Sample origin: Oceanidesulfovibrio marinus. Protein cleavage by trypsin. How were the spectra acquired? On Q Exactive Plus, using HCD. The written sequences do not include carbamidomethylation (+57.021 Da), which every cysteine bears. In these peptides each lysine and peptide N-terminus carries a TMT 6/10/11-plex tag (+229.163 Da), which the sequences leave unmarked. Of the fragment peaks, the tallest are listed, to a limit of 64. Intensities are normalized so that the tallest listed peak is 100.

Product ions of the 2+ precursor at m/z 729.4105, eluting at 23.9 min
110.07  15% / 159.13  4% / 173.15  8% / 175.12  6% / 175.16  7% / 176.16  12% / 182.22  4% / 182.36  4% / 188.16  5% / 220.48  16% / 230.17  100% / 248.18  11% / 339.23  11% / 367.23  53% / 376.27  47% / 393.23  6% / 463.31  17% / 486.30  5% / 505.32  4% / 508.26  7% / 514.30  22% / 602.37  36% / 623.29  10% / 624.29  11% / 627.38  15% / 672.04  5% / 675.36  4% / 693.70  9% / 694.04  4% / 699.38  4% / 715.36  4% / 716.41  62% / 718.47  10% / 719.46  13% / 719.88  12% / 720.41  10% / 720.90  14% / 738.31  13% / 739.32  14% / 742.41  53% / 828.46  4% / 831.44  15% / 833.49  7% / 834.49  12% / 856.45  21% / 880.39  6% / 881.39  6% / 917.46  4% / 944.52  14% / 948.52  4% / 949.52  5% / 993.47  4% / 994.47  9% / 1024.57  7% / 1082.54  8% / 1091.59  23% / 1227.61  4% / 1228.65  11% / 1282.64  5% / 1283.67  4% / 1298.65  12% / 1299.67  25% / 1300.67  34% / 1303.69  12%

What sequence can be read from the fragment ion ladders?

Since the precursor at m/z 729.4105 has charge 2+, its neutral mass is 1456.806 Da.

y series (read from the C-terminus; start 19.018, water plus a proton):
y1 376.27: +357.25 = K(+229.16)
y2 505.32: +129.05 = E
y3 602.37: +97.05 = P
y4 716.41: +114.04 = N
y5 831.44: +115.03 = D
y6 944.52: +113.08 = L/I
y7 1091.59: +147.07 = F
What remains between the final y ion and the whole peptide (MH+)? 366.22 = H with the terminal +229.16

The b ladder begins at 1.007 (a proton) and is read from the N-terminus:
b1 367.23: +366.22 = H with the terminal +229.16
b2 514.30: +147.07 = F
b3 627.38: +113.08 = L/I
b4 742.41: +115.03 = D
b5 856.45: +114.04 = N
b7 1082.54: +226.09 = a gap, perhaps E + P
Between the last b ion and the whole peptide (MH+ - H2O): 357.26 = K(+229.16)

Peptide: HFLDNPEK | calculated mass: 1456.808 Da. These steps cannot tell L from I.

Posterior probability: 99%
Fragment ions: immonium H (110.07), whole tag (230.17), a1+ (339.23), b1+ (367.23), y1+ (376.27), a2+ (486.30), y2+ (505.32), b2+ (514.30), y3+ (602.37), b3+ (627.38), y4-NH3+ (699.38), y4+ (716.41), precursor-H2O++ (720.41), precursor-NH3++ (720.90), b4+ (742.41), a5+ (828.46), y5+ (831.44), b5+ (856.45), y6+ (944.52), b7+ (1082.54), y7+ (1091.59)
Another precursor seems to contribute: YDDDAAISK/2 at m/z 728.39, with y2+ (463.31), b2+ (508.26), b3+ (623.29), y5+ (718.47), b4+ (738.31), y6+ (833.49), b6+ (880.39), y7+ (948.52), b7+ (993.47)